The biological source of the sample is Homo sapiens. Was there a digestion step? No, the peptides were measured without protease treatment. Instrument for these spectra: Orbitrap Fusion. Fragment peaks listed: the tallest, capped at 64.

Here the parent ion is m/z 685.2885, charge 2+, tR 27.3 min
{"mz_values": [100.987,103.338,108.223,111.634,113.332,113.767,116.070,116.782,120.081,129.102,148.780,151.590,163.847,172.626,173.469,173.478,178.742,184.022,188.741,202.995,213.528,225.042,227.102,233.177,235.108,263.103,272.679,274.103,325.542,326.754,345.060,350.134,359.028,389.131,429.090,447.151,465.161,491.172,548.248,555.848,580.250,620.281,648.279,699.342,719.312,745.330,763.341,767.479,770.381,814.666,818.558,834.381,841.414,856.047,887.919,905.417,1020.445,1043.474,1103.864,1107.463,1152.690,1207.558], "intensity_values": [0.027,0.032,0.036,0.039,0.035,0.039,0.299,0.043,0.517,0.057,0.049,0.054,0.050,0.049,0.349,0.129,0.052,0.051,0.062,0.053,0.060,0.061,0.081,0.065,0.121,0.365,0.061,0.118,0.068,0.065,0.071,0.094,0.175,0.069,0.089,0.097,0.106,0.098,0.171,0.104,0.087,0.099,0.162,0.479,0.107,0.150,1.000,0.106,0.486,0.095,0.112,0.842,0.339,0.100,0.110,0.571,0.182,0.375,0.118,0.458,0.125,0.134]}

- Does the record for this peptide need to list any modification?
  Yes. What should be reported: oxidation on M10.

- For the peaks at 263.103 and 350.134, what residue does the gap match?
  Gap of 87.031 observed, consistent with residue mass 87.032 for serine (S).

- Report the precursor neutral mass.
  1368.562 Da, found by subtracting 1.00728 from the m/z and multiplying the difference by 2.

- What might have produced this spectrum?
  FDSDAASQRM[+15.9949]EP
Probability correct: 0.99

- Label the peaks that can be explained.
  116.070 = y1 | 120.081 = immonium F | 227.102 = y2-H2O | 235.108 = a2 | 263.103 = b2 | 274.103 = internal SDA | 350.134 = b3 | 389.131 = internal DSDA | 447.151 = b4-H2O | 465.161 = b4 | 548.248 = y4 | 699.342 = y6-CH4SO | 745.330 = y6-H2O | 763.341 = y6 | 770.381 = y7-CH4SO | 834.381 = y7 | 841.414 = y8-CH4SO | 905.417 = y8 | 1020.445 = y9 | 1043.474 = y10-CH4SO | 1107.463 = y10

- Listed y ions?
  y1, y4, y6, y7, y8, y9 and y10.

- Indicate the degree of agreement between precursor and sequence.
  The computed m/z is 685.2881; the error is therefore +0.6 ppm.

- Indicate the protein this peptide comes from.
  HLA class I histocompatibility antigen, A alpha chain (HLA-A, P04439), residues 60 to 71.

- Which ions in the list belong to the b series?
  b2, b3 and b4.